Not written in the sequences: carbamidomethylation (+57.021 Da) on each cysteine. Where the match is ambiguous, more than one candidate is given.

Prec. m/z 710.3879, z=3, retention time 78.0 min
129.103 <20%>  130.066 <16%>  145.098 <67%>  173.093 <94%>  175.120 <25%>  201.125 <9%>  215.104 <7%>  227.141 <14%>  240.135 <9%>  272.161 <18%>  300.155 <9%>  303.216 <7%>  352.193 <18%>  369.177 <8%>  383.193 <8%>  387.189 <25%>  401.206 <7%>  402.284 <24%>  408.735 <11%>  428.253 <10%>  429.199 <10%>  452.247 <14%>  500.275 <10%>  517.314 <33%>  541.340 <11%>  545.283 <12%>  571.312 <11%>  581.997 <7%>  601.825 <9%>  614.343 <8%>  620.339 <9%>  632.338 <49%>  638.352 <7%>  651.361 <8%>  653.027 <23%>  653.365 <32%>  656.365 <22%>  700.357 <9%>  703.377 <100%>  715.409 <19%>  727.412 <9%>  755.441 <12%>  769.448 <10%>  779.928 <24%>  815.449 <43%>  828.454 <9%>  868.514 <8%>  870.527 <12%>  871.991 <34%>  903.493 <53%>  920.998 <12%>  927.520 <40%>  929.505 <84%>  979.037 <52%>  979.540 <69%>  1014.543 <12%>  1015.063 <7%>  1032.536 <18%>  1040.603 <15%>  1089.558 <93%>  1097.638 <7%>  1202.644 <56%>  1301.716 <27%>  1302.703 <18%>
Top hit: TAVDLAEKVIGESLADDVKR
How sure: very high
Monoisotopic mass: 2128.1376 Da | Explained intensity: 85% | Bonds covered: 18 of 19
Marked peaks:
129.103 <20%>[?]  130.066 <16%>[?]  145.098 <67%>[a2]  173.093 <94%>[b2]  175.120 <25%>[y1]  201.125 <9%>[int(SL)]  215.104 <7%>[int(VD)]  227.141 <14%>[?]  240.135 <9%>[?]  272.161 <18%>[b3]  300.155 <9%>[int(DLA)]  303.216 <7%>[y2]  352.193 <18%>[y6^2+]  369.177 <8%>[b4-H2O]  383.193 <8%>[?]  387.189 <25%>[b4]  401.206 <7%>[int(ESLA)]  402.284 <24%>[y3]  408.735 <11%>[y7^2+]  428.253 <10%>[int(AEKV)]  429.199 <10%>[int(DLAE)]  452.247 <14%>[y8^2+]  500.275 <10%>[b5]  517.314 <33%>[y4]  541.340 <11%>[?]  545.283 <12%>[y10^2+]  571.312 <11%>[b6]  581.997 <7%>[?]  601.825 <9%>[y11^2+]  614.343 <8%>[?]  620.339 <9%>[?]  632.338 <49%>[y5]  638.352 <7%>[?]  651.361 <8%>[y12^2+]  653.027 <23%>[y18^3+]  653.365 <32%>[y18^3+ iso1]  656.365 <22%>[?]  700.357 <9%>[b7]  703.377 <100%>[y6]  715.409 <19%>[y13^2+]  727.412 <9%>[?]  755.441 <12%>[?]  769.448 <10%>[?]  779.928 <24%>[y14^2+]  815.449 <43%>[y15^2+]  828.454 <9%>[b8]  868.514 <8%>[?]  870.527 <12%>[?]  871.991 <34%>[y16^2+]  903.493 <53%>[y8]  920.998 <12%>[y17-NH3^2+]  927.520 <40%>[b9]  929.505 <84%>[y17^2+]  979.037 <52%>[y18^2+]  979.540 <69%>[y18^2+ iso1]  1014.543 <12%>[?]  1015.063 <7%>[?]  1032.536 <18%>[y9]  1040.603 <15%>[b10]  1089.558 <93%>[y10]  1097.638 <7%>[?]  1202.644 <56%>[y11]  1301.716 <27%>[y12]  1302.703 <18%>[?]

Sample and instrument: The proteins had been digested by trypsin. Fragmentation by HCD; spectra measured on Q Exactive.